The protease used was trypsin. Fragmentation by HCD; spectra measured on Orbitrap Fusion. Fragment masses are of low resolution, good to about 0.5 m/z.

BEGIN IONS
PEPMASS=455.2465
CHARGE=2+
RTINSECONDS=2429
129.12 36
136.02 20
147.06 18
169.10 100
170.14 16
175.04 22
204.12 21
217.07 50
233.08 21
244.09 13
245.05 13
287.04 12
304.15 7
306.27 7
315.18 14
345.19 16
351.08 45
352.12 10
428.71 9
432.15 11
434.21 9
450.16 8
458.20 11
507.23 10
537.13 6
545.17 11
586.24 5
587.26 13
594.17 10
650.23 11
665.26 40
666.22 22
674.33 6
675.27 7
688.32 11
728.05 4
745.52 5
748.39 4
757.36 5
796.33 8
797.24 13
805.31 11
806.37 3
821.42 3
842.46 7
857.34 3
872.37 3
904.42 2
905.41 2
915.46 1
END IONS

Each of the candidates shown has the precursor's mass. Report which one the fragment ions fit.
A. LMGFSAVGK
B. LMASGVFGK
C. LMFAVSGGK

The peptide is LMASGVFGK (B). Matched b and y ions per candidate: 5 for A, 9 for B and 6 for C.

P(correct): 0.99
Peak assignments: 147.06 y1 +K, 204.12 y2 +G, 351.08 y3 +F, 450.16 y4 +V, 507.23 y5 +G, 594.17 y6 +S, 665.26 y7 +A, 796.33 y8 +M, 245.05 b2 +LM, 129.12 y1-H2O, 688.32 b7-H2O, 217.07 a2, 432.15 a5 or y4-H2O, 352.12 y3 13C, 666.22 y7 13C